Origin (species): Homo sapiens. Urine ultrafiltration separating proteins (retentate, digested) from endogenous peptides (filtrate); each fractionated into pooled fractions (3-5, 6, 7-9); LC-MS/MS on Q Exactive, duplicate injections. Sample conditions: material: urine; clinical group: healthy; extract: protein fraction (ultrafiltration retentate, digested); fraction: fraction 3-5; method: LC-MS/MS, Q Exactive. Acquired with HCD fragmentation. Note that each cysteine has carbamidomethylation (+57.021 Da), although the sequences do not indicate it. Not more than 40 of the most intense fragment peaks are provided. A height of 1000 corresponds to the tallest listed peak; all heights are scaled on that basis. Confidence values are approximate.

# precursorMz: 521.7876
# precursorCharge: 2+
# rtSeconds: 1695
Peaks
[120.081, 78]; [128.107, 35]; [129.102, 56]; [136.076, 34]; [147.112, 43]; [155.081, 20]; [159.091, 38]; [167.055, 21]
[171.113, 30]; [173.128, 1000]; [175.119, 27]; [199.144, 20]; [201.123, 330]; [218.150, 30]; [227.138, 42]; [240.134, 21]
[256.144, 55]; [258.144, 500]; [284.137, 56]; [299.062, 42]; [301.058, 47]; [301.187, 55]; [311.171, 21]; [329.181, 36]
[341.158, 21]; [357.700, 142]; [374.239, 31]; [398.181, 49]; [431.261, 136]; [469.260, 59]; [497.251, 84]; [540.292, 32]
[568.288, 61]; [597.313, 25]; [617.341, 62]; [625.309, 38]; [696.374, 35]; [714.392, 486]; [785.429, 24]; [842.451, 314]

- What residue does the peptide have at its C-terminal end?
  K, that is, lysine.

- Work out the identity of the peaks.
  y1-H2O+ at 129.102 | y1+ at 147.112 | imm. W at 159.091 | internal LG at 171.113 | a2+ at 173.128 | b2+ at 201.123 | y2+ at 218.150 | b3-H2O+ at 240.134 | internal PW-CO at 256.144 | b3+ at 258.144 | internal PW at 284.137 | a4+ at 301.187 | b4-H2O+ at 311.171 | b4+ at 329.181 | internal PWG at 341.158 | y7++ at 357.700 | y4+ at 374.239 | internal PWGG at 398.181 | y5+ at 431.261 | internal PWGGV at 497.251 | internal PWGGVA at 568.288 | y6+ at 617.341 | y7+ at 714.392 | y8+ at 785.429 | y9+ at 842.451

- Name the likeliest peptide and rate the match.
  1. SLGAPWGGVAK (confidence 99%)

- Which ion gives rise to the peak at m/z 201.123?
  The peak at m/z 201.123 is the ion b2+, which here means the first 2 residues (SL), charge 1+.

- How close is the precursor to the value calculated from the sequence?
  Against the calculated m/z of 521.7876, the error is -0.1 ppm.

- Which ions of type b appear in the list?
  b2, b3 and b4.